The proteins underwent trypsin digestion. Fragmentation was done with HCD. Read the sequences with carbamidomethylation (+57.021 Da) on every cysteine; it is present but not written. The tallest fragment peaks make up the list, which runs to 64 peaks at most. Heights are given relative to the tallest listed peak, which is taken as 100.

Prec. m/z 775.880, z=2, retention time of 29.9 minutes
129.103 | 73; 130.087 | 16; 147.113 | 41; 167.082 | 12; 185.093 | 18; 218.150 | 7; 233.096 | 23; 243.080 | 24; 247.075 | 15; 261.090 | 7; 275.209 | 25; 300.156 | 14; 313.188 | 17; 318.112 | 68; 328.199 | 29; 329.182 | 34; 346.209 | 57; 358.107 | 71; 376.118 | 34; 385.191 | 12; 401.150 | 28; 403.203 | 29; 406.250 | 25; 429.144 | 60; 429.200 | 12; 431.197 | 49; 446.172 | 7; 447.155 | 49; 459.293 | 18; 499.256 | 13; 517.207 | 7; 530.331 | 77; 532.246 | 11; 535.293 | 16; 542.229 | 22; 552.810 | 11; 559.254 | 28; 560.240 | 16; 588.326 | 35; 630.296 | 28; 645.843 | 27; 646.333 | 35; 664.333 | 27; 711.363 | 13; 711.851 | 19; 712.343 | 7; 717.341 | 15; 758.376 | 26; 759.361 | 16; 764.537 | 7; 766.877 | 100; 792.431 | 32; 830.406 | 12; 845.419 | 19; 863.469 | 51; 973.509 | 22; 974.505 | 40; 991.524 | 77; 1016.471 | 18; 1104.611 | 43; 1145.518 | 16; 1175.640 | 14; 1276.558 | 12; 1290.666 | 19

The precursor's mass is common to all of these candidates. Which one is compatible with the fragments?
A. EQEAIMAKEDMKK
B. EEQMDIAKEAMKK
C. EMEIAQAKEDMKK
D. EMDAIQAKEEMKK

The peptide is EMDAIQAKEEMKK (D).

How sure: 90%
Explained peaks:
129.103 y1-H2O+
130.087 y1-NH3+
147.113 y1+
233.096 a2+
243.080 b2-H2O+
247.075 int. MD
261.090 b2+
275.209 y2+
300.156 int. DAI
313.188 int. AIQ
318.112 int. MDA
328.199 int. QAK
329.182 int. AKE
358.107 b3-H2O+
376.118 b3+
406.250 y3+
429.144 b4-H2O+
431.197 int. MDAI
447.155 b4+
532.246 a5+
535.293 y4+
542.229 b5-H2O+
552.810 y9++
560.240 b5+
588.326 y10++
645.843 y11++
664.333 y5+
711.363 y12++
766.877 precursor-H2O++
792.431 y6+
863.469 y7+
973.509 y8-H2O+
974.505 y8-NH3+
991.524 y8+
1016.471 b9+
1104.611 y9+
1145.518 b10+
1175.640 y10+
1276.558 b11+
1290.666 y11+